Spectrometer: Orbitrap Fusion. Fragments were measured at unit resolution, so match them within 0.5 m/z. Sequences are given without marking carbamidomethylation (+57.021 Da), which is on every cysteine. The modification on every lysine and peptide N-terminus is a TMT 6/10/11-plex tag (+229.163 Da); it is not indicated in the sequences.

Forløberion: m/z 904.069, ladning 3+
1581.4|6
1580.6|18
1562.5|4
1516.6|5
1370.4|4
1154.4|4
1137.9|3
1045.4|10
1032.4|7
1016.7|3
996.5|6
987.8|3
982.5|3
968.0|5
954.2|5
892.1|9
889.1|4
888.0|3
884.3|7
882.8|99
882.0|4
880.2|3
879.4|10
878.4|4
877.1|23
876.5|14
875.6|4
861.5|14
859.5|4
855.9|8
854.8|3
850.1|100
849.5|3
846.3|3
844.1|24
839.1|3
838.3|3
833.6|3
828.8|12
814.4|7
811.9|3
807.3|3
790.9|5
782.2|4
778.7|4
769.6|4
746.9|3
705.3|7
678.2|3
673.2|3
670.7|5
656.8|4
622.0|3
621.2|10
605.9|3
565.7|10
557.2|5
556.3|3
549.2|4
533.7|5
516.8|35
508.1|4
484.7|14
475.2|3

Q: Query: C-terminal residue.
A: It is arginine (R).

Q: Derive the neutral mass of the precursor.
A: Neutral mass = 3 × (m/z − 1.00728) = 2709.185 Da.

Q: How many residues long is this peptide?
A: 20 residues long.

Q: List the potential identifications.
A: EM(+15.99)DTART(+79.97)PLSEAEFEEIM(+15.99)NR
Confidence: good, 95%
Also possible: none close

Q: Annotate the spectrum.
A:
475.2 b6(2+)
516.8 b7-H3PO4(2+)
549.2 y4
565.7 b7(2+) or b8-H3PO4(2+)
621.2 b3
678.2 y5
790.9 y13(2+)
807.3 y6
814.4 b12(2+)
879.4 b13(2+)
954.2 y7
968.0 b15-H3PO4(2+)
996.5 y17-H3PO4(2+)
1045.4 y17(2+)
1137.9 b17(2+)
1154.4 y9
1370.4 y11
1580.6 y13
1581.4 y13+i

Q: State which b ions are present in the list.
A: b3, b6, b12, b13 and b17.

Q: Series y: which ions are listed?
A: y4, y5, y6, y7, y9, y11, y13 and y17.

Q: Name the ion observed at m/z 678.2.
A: The annotation at m/z 678.2 is y5, which stands for the last 5 residues (EIMNR), charge 1+.

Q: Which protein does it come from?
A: Cleavage and polyadenylation specificity factor subunit 6 (CPSF6, Q16630), residues 401 to 420.